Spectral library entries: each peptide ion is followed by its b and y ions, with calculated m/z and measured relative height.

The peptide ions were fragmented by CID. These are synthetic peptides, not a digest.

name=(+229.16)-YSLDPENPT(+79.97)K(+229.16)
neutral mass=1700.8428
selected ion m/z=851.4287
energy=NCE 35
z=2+
#mass	Rel. Int.	Ion
376.276	17	y1
393.234	3	b1
480.266	3	b2
555.258	1	y7(2+)
557.290	4	y2
593.350	4	b3
654.343	6	y3
655.316	3	y9(2+)
708.377	100	b4
768.385	3	y4
805.429	5	b5
897.428	15	y5
934.472	9	b6
994.481	37	y6
1048.515	18	b7
1109.508	2	y7
1309.624	2	y9

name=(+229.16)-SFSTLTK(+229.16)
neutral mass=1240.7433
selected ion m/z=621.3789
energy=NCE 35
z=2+
#mass	Rel. Int.	Ion
317.202	35	b1
376.276	57	y1
463.281	6	y6(2+)
464.271	39	b2
477.323	81	y2
551.303	39	b3
590.407	100	y3
652.350	37	b4
691.455	45	y4
765.434	49	b5
778.487	71	y5
866.482	37	b6
925.556	65	y6

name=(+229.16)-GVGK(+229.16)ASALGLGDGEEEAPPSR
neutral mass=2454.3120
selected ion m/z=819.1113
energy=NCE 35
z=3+
#mass	Rel. Int.	Ion
287.192	3	b1
359.204	2	y3
386.260	5	b2
400.773	5	b4(2+)
436.292	6	b5(2+)
443.282	1	b3
456.257	28	y4
457.714	6	y8(2+)
479.808	17	b6(2+)
515.326	28	b7(2+)
527.294	34	y5
571.869	38	b8(2+)
600.379	49	b9(2+)
656.336	38	y6
657.302	16	y13(2+)
685.432	19	b11(2+)
713.844	1	y14(2+)
742.945	100	b12(2+)
771.456	8	b13(2+)
785.379	17	y7
792.879	3	y16(2+)
800.539	9	b4
835.978	19	b14(2+)
871.577	2	b5
900.499	20	b15(2+)
914.421	3	y8
958.609	2	b6
965.020	33	b16(2+)
971.443	62	y9
1000.539	58	b17(2+)
1029.646	3	b7
1035.537	9	y19(2+)
1049.065	2	b18(2+)
1085.071	2	y20(2+)
1086.470	8	y10
1141.107	11	b20(2+)
1142.730	7	b8
1143.491	26	y11
1199.751	3	b9
1256.575	5	y12
1312.835	2	b10
1313.597	17	y13
1426.681	4	y14
1497.718	1	y15
1584.750	1	y16
1655.787	1	y17

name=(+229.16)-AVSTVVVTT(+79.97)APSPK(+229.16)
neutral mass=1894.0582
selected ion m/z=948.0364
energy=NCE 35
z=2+
#mass	Rel. Int.	Ion
301.207	4	b1
376.276	31	y1
400.276	10	b2
473.328	50	y2
487.308	6	b3
505.760	3	y7(2+)
555.294	11	y8(2+)
560.361	10	y3
588.355	13	b4
654.362	2	y10(2+)
657.413	100	y4
687.424	37	b5
704.886	1	y11(2+)
728.450	84	y5
748.402	2	y12(2+)
786.492	49	b6
797.936	1	y13(2+)
885.561	92	b7
909.464	10	y6
986.608	32	b8
1010.512	12	y7
1109.581	13	y8
1208.649	19	y9
1238.660	8	b10
1307.717	9	y10
1408.765	2	y11
1422.744	8	b12
1495.797	3	y12
1519.797	7	b13
1594.865	3	y13

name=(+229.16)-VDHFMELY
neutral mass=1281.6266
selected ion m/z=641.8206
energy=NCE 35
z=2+
#mass	Rel. Int.	Ion
295.165	5	y2
329.239	1	b1
364.700	10	b4(2+)
424.208	1	y3
430.220	11	b5(2+)
444.266	4	b2
477.705	2	y7(2+)
494.742	100	b6(2+)
551.284	91	b7(2+)
555.248	2	y4
581.324	9	b3
728.393	8	b4
839.376	1	y6
859.433	11	b5
988.476	8	b6
1101.560	1	b7

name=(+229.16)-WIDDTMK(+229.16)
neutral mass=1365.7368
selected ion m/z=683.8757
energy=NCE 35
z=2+
#mass	Rel. Int.	Ion
376.276	31	y1
416.250	34	b1
507.316	13	y2
529.334	21	b2
608.364	100	y3
644.361	87	b3
723.391	85	y4
759.387	87	b4
838.418	41	y5
860.435	10	b5
951.502	40	y6
991.476	9	b6

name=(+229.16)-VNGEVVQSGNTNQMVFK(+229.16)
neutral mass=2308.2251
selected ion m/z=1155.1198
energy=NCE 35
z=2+
#mass	Rel. Int.	Ion
329.239	5	b1
376.276	33	y1
443.282	15	b2
500.303	11	b3
523.344	73	y2
605.826	1	y8(2+)
622.413	33	y3
629.346	100	b4
728.414	94	b5
753.453	30	y4
791.416	2	y12(2+)
827.482	91	b6
881.512	16	y5
955.541	78	b7
995.555	43	y6
1042.573	29	b8
1096.602	22	y7
1099.594	13	b9
1210.645	14	y8
1213.637	18	b10
1267.667	46	y9
1314.685	10	b11
1354.699	74	y10
1428.728	15	b12
1482.757	49	y11
1556.787	15	b13
1581.826	48	y12
1680.894	17	y13
1687.827	16	b14
1786.896	30	b15
1809.937	4	y14
1866.958	10	y15
1933.964	20	b16
1981.001	14	y16